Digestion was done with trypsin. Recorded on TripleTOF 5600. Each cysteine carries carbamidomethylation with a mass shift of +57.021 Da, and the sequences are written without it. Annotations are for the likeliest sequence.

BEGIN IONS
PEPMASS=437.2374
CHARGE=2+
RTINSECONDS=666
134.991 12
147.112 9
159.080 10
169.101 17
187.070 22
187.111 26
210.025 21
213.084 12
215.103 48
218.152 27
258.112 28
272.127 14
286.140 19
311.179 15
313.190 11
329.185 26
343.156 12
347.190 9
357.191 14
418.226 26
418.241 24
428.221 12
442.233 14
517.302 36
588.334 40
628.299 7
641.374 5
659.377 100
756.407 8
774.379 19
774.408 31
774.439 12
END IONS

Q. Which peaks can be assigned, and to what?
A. y1 +K (147.112) | y2 +A (218.152) | y3 +E (347.190) | y4 +A (418.226) | y5 +V (517.302) | y6 +A (588.334) | y7 +A (659.377) | y8 +D (774.408) | b2 +VD (215.103) | b3 +A (286.140) | y3-H2O (329.185) | y7-H2O (641.374) | a2 (187.111) | int(DA) (187.070) | int(AAVA) (313.190)

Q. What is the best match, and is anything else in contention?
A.
#1 VDAAVAEAK (99%)